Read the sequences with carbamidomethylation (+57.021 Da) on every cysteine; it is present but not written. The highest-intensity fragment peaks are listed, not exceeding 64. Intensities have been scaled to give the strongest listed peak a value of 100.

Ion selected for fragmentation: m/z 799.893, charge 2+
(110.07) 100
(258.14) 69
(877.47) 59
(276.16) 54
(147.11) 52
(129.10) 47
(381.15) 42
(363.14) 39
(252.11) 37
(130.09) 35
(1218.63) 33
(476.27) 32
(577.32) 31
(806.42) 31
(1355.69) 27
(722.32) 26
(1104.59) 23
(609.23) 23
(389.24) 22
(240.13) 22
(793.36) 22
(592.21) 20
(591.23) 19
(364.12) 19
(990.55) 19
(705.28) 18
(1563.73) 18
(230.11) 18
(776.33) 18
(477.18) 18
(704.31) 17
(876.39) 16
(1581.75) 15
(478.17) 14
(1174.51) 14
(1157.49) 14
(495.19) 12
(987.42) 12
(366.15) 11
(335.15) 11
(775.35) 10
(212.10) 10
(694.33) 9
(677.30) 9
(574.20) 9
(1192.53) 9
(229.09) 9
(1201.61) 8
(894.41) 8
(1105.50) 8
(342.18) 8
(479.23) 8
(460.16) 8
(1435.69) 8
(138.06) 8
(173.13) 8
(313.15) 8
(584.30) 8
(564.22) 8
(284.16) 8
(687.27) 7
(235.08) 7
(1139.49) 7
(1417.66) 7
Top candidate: ENHNNIATQTSIEK
Match probability: 0.99
Chemical formula: C65H107N21O26
Theoretical neutral mass: 1597.7696 Da
Matched intensity: 82%
Bonds covered: 12 of 13
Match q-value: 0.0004
Measured neutral mass: 1597.771 Da
Assignments: H immonium 110.07; y2-H2O 258.14; y8 877.47; y2 276.16; y1 147.11; y1-H2O 129.10; b3 381.15; b3-H2O 363.14; int. NH 252.11; y1-NH3 130.09; y11 1218.63; y4 476.27; y5 577.32; y7 806.42; y12 1355.69; b6 722.32; y10 1104.59; b5 609.23; y3 389.24; b7 793.36; b5-NH3 592.21; b5-H2O 591.23; b3-NH3 364.12; y9 990.55; int. TQ 230.11; b7-NH3 776.33; b4-H2O 477.18; b6-H2O 704.31; b8-H2O 876.39; b4-NH3 478.17; b4 495.19; int. NHN 366.15; b7-H2O 775.35; int. TQ-H2O 212.10; a6 694.33; b11-H2O 1192.53; int. NN 229.09; y11-NH3 1201.61; b8 894.41; b10-H2O 1105.50; int. NNI 342.18; int. HNNI 479.23

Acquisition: Species in the dataset: Spodoptera frugiperda and Trichoplusia ni. Sample conditions: strain: Sf21; material: cells; extract: tryptic peptides, high pH reversed-phase prefractionated; method: MaxQuant Andromeda peak list, HCD FTMS. Protein cleavage by trypsin. Charge deconvolution was applied to those fragments whose charge was readable.